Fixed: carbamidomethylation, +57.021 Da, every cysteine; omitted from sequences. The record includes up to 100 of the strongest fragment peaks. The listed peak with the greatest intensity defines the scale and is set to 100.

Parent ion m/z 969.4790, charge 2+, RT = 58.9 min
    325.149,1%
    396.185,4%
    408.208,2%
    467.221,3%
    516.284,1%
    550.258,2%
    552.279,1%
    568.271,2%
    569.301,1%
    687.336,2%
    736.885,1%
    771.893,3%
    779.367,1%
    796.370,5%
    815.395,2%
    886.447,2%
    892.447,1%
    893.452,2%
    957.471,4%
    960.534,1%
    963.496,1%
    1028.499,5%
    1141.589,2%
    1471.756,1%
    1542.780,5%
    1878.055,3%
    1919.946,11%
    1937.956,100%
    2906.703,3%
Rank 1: (pyro)-QAAAAATQTIAAAQHAASSSK (very strong)
Mods: cyclisation to pyroglutamate on the N-terminus
Molecular formula: C80H132N26O30
Matched intensity: 82%
Bonds covered: 10 of 20
Measured neutral mass: 1936.943 Da
Peak annotations: 408.208 is y4, 687.336 is y7, 815.395 is y8, 957.471 is y10, 1028.499 is y11, 1141.589 is y12, 1471.756 is y15, 1542.780 is y16, 771.893 is y16^2+, 325.149 is b4, 396.185 is b5, 467.221 is b6, 568.271 is b7, 550.258 is b7-18, 779.367 is b9-18, 892.447 is b10-18, 963.496 is b11-18, 1937.956 is precursor

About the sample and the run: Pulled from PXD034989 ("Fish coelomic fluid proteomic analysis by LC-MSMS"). Peptides were produced with trypsin as the protease. Measured on timsTOF Pro.